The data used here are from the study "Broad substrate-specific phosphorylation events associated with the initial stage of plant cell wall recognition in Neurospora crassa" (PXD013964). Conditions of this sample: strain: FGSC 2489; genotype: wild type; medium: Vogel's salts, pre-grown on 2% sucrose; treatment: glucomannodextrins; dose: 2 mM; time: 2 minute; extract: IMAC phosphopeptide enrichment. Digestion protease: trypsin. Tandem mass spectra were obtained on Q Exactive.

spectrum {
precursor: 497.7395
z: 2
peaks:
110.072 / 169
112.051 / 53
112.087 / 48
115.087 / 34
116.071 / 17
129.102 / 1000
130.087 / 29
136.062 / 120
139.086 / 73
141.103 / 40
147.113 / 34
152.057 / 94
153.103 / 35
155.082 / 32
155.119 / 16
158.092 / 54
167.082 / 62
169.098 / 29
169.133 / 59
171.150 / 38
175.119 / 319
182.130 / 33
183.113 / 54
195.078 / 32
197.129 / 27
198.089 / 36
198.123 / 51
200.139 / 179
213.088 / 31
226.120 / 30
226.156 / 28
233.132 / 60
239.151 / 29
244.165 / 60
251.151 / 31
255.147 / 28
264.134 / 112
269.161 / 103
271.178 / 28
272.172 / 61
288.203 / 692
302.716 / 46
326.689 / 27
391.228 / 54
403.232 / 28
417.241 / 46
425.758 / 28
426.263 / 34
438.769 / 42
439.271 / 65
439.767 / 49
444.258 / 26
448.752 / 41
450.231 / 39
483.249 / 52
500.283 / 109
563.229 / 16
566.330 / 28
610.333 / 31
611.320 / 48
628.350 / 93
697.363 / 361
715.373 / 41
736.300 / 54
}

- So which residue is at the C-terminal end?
  That is arginine (R).

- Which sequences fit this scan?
  AKS[Phospho]QPDLR (prob. 0.99)

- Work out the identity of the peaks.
  112.087 immonium R-NH3, 158.092 y1-NH3, 175.119 y1, 182.130 b2-H2O, 183.113 b2-NH3, 198.123 int(QP-CO), 200.139 b2, 213.088 int(PD), 226.120 int(QP), 269.161 b3-H3PO4, 271.178 y2-NH3, 288.203 y2, 403.232 y3, 448.752 precursor-H3PO4++, 500.283 y4, 610.333 y5-H2O, 611.320 y5-NH3, 697.363 y6-H3PO4

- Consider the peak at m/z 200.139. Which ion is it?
  The signal at m/z 200.139 is annotated b2: the first 2 residues (AK), charge 1+.

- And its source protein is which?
  Chitin synthase activator (NCU02592, Q7SG28), residues 498 to 505.